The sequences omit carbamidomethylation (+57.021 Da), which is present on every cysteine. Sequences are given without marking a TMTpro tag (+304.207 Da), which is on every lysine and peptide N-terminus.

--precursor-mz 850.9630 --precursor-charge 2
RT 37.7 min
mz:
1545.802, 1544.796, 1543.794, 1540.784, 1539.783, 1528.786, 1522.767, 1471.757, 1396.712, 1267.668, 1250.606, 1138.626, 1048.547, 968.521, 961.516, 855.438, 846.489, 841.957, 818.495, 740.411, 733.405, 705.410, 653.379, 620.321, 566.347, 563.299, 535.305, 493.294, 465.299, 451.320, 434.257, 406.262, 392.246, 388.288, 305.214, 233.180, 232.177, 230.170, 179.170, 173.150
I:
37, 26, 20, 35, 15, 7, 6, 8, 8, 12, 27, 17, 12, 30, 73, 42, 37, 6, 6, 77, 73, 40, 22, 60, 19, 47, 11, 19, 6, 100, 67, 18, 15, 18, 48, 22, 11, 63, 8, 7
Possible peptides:
#1 EEGIIDSSDK | high, 99%
Modifications: only the fixed ones
Monoisotopic mass: 1699.9125 Da
Matched intensity: 72%
Bonds covered: 9 of 9
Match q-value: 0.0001
Measured neutral mass: 1699.911 Da
Order taken from the database: none
Labelled peaks: 451.320 y1 | 566.347 y2 | 653.379 y3 | 740.411 y4 | 855.438 y5 | 968.521 y6 | 1138.626 y8 | 1267.668 y9 | 434.257 b1 | 563.299 b2 | 620.321 b3 | 733.405 b4 | 846.489 b5 | 961.516 b6 | 1048.547 b7 | 1250.606 b9 | 406.262 a1 | 535.305 a2 | 705.410 a4 | 818.495 a5 | 841.957 parent-H2O 2+ | 305.214 whole tag

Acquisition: The origin of the sample is Rattus norvegicus. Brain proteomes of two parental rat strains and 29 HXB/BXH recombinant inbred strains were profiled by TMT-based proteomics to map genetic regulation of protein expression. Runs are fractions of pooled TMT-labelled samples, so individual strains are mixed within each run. Sample conditions: material: whole brain. Proteolysis was carried out with trypsin. The instrument was Orbitrap Fusion, and the fragmentation method was HCD.